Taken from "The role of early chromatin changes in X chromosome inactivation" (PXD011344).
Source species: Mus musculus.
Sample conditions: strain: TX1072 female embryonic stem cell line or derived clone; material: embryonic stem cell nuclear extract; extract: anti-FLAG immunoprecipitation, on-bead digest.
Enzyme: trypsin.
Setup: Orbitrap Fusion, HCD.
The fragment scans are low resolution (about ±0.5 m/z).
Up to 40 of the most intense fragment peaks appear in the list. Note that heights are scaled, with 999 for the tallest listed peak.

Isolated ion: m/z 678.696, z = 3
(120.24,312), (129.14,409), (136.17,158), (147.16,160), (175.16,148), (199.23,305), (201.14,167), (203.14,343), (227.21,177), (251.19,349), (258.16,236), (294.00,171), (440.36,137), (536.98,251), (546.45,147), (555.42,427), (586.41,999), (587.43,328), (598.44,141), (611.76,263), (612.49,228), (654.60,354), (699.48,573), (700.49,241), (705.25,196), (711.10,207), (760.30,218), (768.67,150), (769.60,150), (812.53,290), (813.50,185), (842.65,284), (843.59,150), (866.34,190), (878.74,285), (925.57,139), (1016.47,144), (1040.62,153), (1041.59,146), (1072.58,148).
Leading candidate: FMSHSEFKDLILPTIQK
ID confidence: almost certain, 99%
Elemental formula: C94H148N22O26S
Share of listed intensity explained: 58%
Backbone bonds with an ion: 8 of 16
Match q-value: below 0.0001
Protein match: Stalled ribosome sensor GCN1 (Gcn1, E9PVA8)
Taxon: Mus musculus
Ions assigned:
- 586.41: y5
- 699.48: y6
- 555.42: b9²⁺
- 129.14: y1-H2O
- 251.19: a2
- 587.43: y5 isotope
- 120.24: F immonium
- 812.53: y7
- 878.74: y15²⁺
- 611.76: b10²⁺
- 700.49: y6 isotope
- 258.16: y2-NH3
- 866.34: b7
- 813.50: y7 isotope
- 294.00: y5²⁺
- 147.16: y1
- 1040.62: y9
- 546.45: b9-H2O²⁺
- 925.57: y8